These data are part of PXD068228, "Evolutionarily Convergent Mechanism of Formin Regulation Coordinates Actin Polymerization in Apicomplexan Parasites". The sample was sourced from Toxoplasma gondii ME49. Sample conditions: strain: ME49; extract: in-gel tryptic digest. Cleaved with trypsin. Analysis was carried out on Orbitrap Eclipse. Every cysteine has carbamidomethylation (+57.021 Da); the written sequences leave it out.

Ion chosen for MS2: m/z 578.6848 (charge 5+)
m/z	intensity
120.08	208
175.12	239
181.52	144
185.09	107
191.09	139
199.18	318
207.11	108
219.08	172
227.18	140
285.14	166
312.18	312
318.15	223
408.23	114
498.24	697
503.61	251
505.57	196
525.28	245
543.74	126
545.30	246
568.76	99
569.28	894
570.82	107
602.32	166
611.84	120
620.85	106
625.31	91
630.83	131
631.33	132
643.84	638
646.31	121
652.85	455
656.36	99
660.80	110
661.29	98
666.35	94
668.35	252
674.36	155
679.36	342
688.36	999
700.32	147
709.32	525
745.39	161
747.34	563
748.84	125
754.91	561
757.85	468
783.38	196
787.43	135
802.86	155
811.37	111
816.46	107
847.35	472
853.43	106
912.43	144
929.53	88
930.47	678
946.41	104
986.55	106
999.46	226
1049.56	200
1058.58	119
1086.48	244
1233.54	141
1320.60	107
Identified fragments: 175.12: y1, 312.18: y2, 498.24: y4, 569.28: y5, 285.14: y5^2+, 668.35: y6, 783.38: y7, 912.43: y8, 999.46: y9, 1086.48: y10, 543.74: y10^2+, 1233.54: y11, 660.80: y12^2+, 709.32: y13^2+, 757.85: y14^2+, 505.57: y14^3+, 219.08: b2, 318.15: b3, 853.43: b7, 1049.56: b9, 525.28: b9^2+, 602.32: b11^2+, 652.85: b12^2+, 688.36: b13^2+, 700.32: y13-18^2+, 748.84: y14-18^2+, 643.84: b12-18^2+, 679.36: b13-18^2+, 191.09: a2, 185.09: int PS, 120.08: F immonium
Top candidate: M[Oxidation]AVEIHRPVPGTAPPSFSSEDVAGEHR (very strong)
Modified residues: oxidation on M1
Elemental formula: C124H193N37O41S
Mass error: +0.0 ppm
Explained intensity: 60%
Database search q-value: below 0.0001
Protein's organism: Toxoplasma gondii
Observed mass: 2888.388 Da
Residues the ladder does not order: M1-A2, E4-R7, P8-V9, P10-G11, G24-E25